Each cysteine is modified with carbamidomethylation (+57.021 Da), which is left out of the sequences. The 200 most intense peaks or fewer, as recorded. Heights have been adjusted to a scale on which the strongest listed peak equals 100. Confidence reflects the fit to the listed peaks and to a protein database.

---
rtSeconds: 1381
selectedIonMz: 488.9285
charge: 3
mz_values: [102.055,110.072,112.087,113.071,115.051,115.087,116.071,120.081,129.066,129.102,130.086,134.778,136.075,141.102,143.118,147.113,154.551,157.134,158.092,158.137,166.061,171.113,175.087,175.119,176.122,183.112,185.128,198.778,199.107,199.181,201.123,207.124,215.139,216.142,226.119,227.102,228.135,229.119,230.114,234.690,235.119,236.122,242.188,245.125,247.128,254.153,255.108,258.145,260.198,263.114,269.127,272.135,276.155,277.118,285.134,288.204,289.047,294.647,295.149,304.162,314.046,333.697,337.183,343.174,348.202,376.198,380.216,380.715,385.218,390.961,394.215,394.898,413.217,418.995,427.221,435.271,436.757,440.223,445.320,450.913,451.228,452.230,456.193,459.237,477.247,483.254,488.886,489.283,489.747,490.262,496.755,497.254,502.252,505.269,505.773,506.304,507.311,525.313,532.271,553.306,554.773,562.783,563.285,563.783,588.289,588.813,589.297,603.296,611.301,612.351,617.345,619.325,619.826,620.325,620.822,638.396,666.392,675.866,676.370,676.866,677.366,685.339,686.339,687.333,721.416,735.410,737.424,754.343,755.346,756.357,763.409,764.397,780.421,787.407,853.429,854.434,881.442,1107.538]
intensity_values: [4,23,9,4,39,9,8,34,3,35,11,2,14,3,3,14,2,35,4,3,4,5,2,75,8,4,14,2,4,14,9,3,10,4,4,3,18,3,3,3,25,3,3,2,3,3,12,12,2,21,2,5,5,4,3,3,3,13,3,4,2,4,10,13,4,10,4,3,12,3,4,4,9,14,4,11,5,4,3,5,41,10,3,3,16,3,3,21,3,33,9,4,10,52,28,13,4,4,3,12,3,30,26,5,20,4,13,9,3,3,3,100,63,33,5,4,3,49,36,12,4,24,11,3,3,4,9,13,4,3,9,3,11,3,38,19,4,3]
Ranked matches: {"[Carbamyl]-ALIDRPAPHFER": "very high, 99%"}
Precursor error: +0.2 ppm; Explained intensity: 63%; Species: Homo sapiens; Precursor neutral mass: 1463.764 Da; Residues the ladder does not order: P6-A7
Annotation: 102.055 is imm E, 110.072 is imm H, 112.087 is imm R-NH3, 115.051 is b1, 120.081 is imm F, 158.092 is y1-NH3, 175.119 is y1, 176.122 is y1 isotope, 201.123 is internal ID-CO, 207.124 is internal PH-CO, 226.119 is y3²⁺, 228.135 is b2, 229.119 is internal ID, 235.119 is internal PH, 236.122 is internal PH isotope, 272.135 is internal DR, 277.118 is internal FE, 285.134 is internal HF, 294.647 is y4²⁺, 295.149 is y4²⁺ isotope, 304.162 is y2, 343.174 is y5²⁺, 385.218 is internal IDR, 413.217 is y10³⁺, 427.221 is y7²⁺, 440.223 is internal DRPA, 450.913 is y11³⁺, 451.228 is y3, 452.230 is y3 isotope, 483.254 is p-NH3³⁺, 496.755 is y8-NH3²⁺, 497.254 is y8-NH3²⁺ isotope, 505.269 is y8²⁺, 505.773 is y8²⁺ isotope, 562.783 is y9²⁺, 563.285 is y9²⁺ isotope, 563.783 is y9²⁺ 2nd isotope, 588.289 is y4, 589.297 is y4 isotope, 612.351 is b5, 619.325 is y10²⁺, 619.826 is y10²⁺ isotope, 620.325 is y10²⁺ 2nd isotope, 620.822 is y10²⁺ 3rd isotope, 675.866 is y11²⁺, 676.370 is y11²⁺ isotope, 676.866 is y11²⁺ 2nd isotope, 677.366 is y11²⁺ 3rd isotope, 685.339 is y5, 686.339 is y5 isotope, 763.409 is b7-NH3, 853.429 is y7, 854.434 is y7 isotope, 1107.538 is y9-NH3

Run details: Sample from Homo sapiens. Recorded for this sample: material: lung tissue; clinical group: adjacent non-tumor lung; method: label-free LC-MS/MS, Q Exactive, basic reversed-phase fractionation; fraction: bRPLC fraction 02. MS2 fragmentation method: HCD.